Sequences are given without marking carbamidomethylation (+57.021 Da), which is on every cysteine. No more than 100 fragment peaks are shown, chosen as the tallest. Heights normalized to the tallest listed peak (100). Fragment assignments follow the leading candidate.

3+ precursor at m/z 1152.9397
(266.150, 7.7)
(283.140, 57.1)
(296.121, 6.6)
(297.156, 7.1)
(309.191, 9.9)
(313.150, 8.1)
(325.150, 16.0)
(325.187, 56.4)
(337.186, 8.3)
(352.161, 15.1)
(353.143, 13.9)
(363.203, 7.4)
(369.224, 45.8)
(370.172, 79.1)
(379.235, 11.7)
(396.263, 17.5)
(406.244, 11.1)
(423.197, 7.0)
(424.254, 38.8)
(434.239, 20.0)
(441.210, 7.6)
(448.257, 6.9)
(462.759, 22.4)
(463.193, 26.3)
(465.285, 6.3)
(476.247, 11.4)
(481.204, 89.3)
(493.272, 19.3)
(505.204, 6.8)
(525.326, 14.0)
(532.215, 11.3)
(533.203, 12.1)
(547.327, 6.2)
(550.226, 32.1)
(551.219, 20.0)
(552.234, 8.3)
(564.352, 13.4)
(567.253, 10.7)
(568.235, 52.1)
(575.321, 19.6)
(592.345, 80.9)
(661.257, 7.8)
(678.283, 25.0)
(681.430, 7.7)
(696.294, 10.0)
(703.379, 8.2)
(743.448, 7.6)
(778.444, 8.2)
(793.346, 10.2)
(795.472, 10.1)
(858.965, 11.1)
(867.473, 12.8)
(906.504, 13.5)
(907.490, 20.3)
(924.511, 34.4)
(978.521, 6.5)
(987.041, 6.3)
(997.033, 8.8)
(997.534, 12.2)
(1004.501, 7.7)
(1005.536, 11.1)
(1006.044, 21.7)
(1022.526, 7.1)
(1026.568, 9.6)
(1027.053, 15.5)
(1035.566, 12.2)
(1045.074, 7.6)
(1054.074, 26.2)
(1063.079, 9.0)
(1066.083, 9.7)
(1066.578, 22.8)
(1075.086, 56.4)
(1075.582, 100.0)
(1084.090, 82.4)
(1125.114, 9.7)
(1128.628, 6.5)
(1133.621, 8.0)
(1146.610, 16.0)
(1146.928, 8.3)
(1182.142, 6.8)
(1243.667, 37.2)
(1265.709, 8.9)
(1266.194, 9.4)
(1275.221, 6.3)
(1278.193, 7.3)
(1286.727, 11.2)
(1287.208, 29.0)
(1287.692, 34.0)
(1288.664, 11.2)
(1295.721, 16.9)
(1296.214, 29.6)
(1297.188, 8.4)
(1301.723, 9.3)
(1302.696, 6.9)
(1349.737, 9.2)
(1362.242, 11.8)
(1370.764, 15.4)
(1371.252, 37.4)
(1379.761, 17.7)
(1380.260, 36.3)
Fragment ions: y3 +PPR 369.224; y4 +R 525.326; y5 +R 681.430; y6 +N 795.472; y7 +E 924.511; y7++ 462.759; b4 370.172; y6-NH3 778.444; y7-H2O 906.504; y7-NH3 907.490; b4-H2O 352.161; b4-NH3 353.143; b5-NH3 481.204; b6-H2O 567.253; b6-NH3 568.235; b7-NH3 696.294; b8-NH3 793.346; precursor-H2O+++ 1146.928; int PAP 266.150; int GPQ 283.140; int QPA 297.156; int PQS 313.150; int PLN 325.187; int PPAA 337.186; int PPPA 363.203; int PAPL 379.235; int PLNV 424.254; int PPPAA 434.239; int PQSQ 441.210; int PAPLNV 592.345
Likeliest peptide: QSGPQSQPAPLNVPPPAAPVLGTVNDENRRPPR
Posterior probability: 60%
Runners-up: nothing close
Neutral mass: 3455.797 Da

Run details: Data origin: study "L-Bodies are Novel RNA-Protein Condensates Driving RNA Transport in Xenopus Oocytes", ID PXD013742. The sample under study is from Xenopus laevis. Experimental condition: material: oocyte lysate, cross-linked, size-exclusion void-volume fractions; time: stage II oocyte. The digest was prepared with trypsin. Run on Q Exactive.